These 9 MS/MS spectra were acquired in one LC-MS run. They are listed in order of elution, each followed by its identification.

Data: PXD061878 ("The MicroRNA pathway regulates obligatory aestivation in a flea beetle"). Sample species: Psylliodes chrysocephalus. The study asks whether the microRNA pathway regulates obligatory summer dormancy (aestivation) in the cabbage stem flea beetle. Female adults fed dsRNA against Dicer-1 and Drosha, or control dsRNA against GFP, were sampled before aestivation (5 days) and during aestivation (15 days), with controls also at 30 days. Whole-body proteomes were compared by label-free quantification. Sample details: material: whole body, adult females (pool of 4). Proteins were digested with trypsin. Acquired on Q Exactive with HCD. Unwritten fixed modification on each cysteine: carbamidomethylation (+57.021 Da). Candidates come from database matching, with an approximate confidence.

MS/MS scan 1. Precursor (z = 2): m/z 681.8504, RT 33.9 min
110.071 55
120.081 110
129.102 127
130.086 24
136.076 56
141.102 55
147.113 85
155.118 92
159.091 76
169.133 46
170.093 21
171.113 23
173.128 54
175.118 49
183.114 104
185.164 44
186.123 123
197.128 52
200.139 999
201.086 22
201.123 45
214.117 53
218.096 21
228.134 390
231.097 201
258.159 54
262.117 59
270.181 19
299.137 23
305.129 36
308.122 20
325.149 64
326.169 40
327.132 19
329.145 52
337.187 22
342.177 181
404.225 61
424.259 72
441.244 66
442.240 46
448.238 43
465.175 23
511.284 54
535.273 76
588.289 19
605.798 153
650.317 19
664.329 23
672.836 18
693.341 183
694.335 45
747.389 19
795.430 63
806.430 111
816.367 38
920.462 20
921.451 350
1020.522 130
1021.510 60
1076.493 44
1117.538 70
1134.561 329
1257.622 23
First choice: NINVDISASSVDK picked at isotope +1
Probability: 99%
Backbone bonds with an ion: 8 of 12; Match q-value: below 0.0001
Assigned peaks: y1-H2O 129.102, y1-NH3 130.086, y1 147.113, internal-IS-CO 173.128, internal-IS-H2O 183.114, internal-NV-CO 186.123, a2 200.139, internal-IS 201.123, internal-NV 214.117, b2 228.134, b3-NH3 325.149, internal-NVD 329.145, b3 342.177, b4 441.244, y4 448.238, y5 535.273, parent-NH3++ 672.836, y7 693.341, y8 806.430, y9 921.451, y10 1020.522, y11-NH3 1117.538, y11 1134.561

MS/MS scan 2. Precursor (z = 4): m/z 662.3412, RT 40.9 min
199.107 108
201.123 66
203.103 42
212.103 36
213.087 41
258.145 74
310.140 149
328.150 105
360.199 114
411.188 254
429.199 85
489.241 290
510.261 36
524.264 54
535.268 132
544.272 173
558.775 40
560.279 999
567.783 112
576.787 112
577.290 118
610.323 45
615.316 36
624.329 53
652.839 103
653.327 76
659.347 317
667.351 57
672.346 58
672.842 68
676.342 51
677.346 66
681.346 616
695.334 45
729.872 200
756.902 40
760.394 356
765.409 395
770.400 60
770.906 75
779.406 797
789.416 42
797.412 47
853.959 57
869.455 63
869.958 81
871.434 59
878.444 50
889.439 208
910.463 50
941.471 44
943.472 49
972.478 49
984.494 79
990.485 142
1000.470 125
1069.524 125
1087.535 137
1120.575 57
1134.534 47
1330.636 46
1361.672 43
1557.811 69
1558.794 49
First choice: KVGTFFTEHSLGGPVPTETVAENAR picked at isotope +2
Probability: 99%
Backbone bonds with an ion: 15 of 24; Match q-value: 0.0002
Assigned peaks: internal-PT 199.107, internal-SL 201.123, internal-GGP 212.103, internal-VGT 258.145, internal-PTE-H2O 310.140, internal-PTE 328.150, y3 360.199, internal-PTET 429.199, y4 489.241, b9++ 524.264, y10-H2O++ 535.268, y10++ 544.272, b10-H2O++ 558.775, y5 560.279, b10++ 567.783, b11-H2O++ 615.316, b11++ 624.329, b12++ 652.839, y6 659.347, b13-H2O++ 672.346, b13-H2O++ iso1 672.842, b13++ 681.346, b14++ 729.872, y7 760.394, b15-H2O++ 770.400, b15-H2O++ iso1 770.906, b15++ 779.406, b17-H2O++ 869.455, b17-H2O++ iso1 869.958, y8-H2O 871.434, y8 889.439, b8 910.463, y9-H2O 972.478, b19-H2O++ 984.494, y9 990.485, y10-H2O 1069.524, y10 1087.535, b13 1361.672, b15 1557.811

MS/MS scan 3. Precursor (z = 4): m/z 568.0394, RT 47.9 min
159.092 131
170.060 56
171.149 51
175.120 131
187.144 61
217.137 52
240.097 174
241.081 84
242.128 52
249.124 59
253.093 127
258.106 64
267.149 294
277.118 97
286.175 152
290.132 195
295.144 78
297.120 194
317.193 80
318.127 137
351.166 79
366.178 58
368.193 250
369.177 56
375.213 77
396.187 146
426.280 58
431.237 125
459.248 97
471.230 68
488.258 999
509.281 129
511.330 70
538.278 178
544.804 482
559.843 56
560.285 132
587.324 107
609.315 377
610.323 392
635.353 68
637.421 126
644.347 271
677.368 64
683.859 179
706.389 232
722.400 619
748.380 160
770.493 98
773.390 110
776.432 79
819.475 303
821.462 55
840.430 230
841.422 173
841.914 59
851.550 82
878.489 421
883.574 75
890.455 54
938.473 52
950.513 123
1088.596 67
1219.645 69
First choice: KPNLHLQWAMFEEGVGNAAR picked at isotope +1
Probability: 99%
Backbone bonds with an ion: 11 of 19; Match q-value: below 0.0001
Assigned peaks: immonium W 159.092, y1 175.120, y3 317.193, y4 431.237, y5-NH3 471.230, y5 488.258, b8++ 509.281, b9++ 544.804, y6 587.324, b10++ 610.323, y7 644.347, b11++ 683.859, b12++ 748.380, y8 773.390, b14++ 841.422, b9 1088.596, b10 1219.645

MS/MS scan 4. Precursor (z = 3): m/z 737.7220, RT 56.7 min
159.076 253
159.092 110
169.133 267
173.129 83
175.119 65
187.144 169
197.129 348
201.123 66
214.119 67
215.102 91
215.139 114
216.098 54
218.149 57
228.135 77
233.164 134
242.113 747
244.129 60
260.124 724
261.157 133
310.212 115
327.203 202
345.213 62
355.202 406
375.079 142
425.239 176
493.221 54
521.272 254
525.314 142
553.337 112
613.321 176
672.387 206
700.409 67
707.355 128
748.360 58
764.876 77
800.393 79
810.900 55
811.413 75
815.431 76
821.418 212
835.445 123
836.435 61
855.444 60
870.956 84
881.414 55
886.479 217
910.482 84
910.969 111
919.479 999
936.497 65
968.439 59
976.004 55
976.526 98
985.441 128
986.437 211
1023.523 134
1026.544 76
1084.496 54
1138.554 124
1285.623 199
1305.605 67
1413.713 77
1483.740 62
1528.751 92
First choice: SATLPVIDKFDSTYFGIHAK picked at isotope +1
Probability: 99%
Backbone bonds with an ion: 15 of 19; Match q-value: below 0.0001
Assigned peaks: b2 159.076, internal-PV-CO 169.133, internal-TL-CO 187.144, internal-PV 197.129, y2-NH3 201.123, internal-TL 215.139, y2 218.149, b3-H2O 242.113, internal-DK 244.129, b3 260.124, internal-LPV 310.212, internal-PVID 425.239, y5 525.314, internal-PVIDK 553.337, y6 672.387, y12++ 707.355, y13++ 764.876, y14++ 821.418, y7 835.445, y15++ 870.956, y16-H2O++ 910.482, y16-NH3++ 910.969, y16++ 919.479, y8 936.497, y9 1023.523, y18++ 1026.544, y10 1138.554, y11 1285.623, y12 1413.713, y13 1528.751

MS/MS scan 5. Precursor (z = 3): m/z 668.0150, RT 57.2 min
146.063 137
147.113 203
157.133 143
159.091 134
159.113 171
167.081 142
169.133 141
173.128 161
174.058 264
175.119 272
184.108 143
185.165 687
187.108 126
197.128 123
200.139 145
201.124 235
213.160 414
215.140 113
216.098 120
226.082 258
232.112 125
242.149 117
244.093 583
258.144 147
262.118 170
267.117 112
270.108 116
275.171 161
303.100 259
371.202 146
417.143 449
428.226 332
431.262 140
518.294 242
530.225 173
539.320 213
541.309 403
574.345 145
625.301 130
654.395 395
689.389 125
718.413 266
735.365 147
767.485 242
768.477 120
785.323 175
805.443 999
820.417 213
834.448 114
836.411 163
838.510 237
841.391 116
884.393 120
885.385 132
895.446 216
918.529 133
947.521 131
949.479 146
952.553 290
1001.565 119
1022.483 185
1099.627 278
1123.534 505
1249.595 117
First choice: QMSVNENVFNALIIGHSK picked at isotope +1
Probability: 99%
Backbone bonds with an ion: 9 of 17; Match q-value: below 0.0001
Assigned peaks: y1 147.113, a2 232.112, y3 371.202, y4 428.226, y5 541.309, y6 654.395, y7 767.485, b7-H2O 785.323, y8 838.510, b8-H2O 884.393, b8-NH3 885.385, y9 952.553, y10 1099.627

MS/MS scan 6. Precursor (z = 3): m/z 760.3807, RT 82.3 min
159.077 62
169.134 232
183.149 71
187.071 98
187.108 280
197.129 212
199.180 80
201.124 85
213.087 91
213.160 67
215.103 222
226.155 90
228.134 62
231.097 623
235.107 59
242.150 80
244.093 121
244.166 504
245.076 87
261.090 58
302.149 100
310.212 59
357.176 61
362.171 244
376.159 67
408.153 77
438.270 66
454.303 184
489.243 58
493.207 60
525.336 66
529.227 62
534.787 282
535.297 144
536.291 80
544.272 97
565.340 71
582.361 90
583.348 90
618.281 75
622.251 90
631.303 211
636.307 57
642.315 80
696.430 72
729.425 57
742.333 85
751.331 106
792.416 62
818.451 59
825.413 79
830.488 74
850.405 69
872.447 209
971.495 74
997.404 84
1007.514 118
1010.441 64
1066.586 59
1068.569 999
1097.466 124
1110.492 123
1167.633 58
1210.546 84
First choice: DVFMEFGGNIVPVLQSGDQPK picked at isotope +2
Probability: 99%
Backbone bonds with an ion: 11 of 20; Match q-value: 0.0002
Assigned peaks: internal-VP-CO 169.134, a2 187.108, internal-VP 197.129, internal-IV 213.160, b2 215.103, y2-H2O 226.155, internal-NI 228.134, internal-LQ 242.150, internal-DQ 244.093, y2 244.166, internal-ME 261.090, internal-IVP 310.212, b3 362.171, internal-FGGN 376.159, internal-PVLQ 438.270, b4 493.207, y10++ 534.787, y5 544.272, b5 622.251, y6 631.303, y7-NH3 742.333, y8 872.447, b9 997.404, y10 1068.569, b10 1110.492, y11 1167.633

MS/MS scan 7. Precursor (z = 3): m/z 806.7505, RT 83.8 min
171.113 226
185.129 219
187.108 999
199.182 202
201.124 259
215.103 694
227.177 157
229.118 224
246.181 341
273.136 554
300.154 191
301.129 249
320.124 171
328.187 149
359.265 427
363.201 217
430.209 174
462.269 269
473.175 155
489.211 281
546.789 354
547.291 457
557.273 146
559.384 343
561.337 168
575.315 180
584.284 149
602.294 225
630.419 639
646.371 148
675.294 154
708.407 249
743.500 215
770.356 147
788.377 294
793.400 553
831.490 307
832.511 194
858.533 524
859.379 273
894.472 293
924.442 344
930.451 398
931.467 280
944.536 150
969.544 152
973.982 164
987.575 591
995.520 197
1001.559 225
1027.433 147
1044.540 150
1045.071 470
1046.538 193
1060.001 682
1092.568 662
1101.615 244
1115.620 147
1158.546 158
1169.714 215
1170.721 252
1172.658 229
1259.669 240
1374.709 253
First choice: LGSCALWAALDSGQEDIASIIVK picked at isotope +1
Probability: 99%
Backbone bonds with an ion: 16 of 22; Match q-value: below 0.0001
Assigned peaks: b2 171.113, y2 246.181, internal-ALD 300.154, y3 359.265, b5 489.211, y5 559.384, b6-H2O 584.284, b6 602.294, y6 630.419, y7 743.500, b7-H2O 770.356, b7 788.377, y8 858.533, b9 930.451, y9-H2O 969.544, y9 987.575, y10 1115.620, b11 1158.546, y11 1172.658, y12 1259.669, y13 1374.709

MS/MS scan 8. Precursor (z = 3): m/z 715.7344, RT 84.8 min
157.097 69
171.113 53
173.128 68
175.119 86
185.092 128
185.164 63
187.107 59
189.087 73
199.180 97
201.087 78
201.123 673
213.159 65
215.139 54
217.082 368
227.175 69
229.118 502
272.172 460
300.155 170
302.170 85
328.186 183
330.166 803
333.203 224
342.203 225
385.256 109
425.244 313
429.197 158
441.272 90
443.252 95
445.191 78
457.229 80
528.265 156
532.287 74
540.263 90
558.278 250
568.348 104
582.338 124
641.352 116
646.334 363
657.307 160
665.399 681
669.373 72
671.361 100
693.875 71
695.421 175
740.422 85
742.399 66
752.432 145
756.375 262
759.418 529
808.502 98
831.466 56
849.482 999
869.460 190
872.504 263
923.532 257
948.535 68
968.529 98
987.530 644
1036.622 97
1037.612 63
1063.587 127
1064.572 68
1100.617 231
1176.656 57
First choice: DIAEVEVIVLDVPSPPGGPLK picked at isotope +1
Probability: 99%
Backbone bonds with an ion: 13 of 20; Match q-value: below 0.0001
Assigned peaks: internal-PS-CO 157.097, internal-PS 185.092, internal-VI-CO 185.164, internal-AE 201.087, a2 201.123, internal-VI 213.159, b2 229.118, b3 300.155, internal-VEV 328.186, y7++ 333.203, internal-EVI 342.203, y9++ 425.244, b4 429.197, internal-VEVI 441.272, internal-EVEV 457.229, b5 528.265, y11++ 532.287, y6 568.348, b6 657.307, y7 665.399, y8 752.432, b7 756.375, y9-H2O 831.466, y9 849.482, b8 869.460, b9 968.529, y11 1063.587, y12 1176.656

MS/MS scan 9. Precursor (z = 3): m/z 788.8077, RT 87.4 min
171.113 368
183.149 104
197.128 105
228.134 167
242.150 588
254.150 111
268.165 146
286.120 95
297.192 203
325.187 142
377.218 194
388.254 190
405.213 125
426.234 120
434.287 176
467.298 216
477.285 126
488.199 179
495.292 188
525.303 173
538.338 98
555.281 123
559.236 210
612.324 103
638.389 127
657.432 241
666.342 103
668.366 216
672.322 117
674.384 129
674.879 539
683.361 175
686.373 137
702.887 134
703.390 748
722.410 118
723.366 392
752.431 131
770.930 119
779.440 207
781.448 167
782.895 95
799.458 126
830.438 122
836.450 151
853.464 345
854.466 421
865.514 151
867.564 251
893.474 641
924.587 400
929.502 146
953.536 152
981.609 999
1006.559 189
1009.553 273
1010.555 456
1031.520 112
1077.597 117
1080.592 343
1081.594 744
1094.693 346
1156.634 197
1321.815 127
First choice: AVAYPVTGAVLGGIIGGPIGLVAGLK picked at isotope +1
Probability: 99%
Backbone bonds with an ion: 13 of 25; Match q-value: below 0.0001
Assigned peaks: b2 171.113, internal-GAV 228.134, b3 242.150, internal-GPI 268.165, internal-IGGP 325.187, a4 377.218, y4 388.254, b4 405.213, internal-PVTGA 426.234, y9++ 434.287, internal-PVTGAV 525.303, y7 657.432, b9 830.438, y9 867.564, y10 924.587, b10 929.502, y11 981.609, b12-H2O 1081.594, y12 1094.693, b13 1156.634, y15 1321.815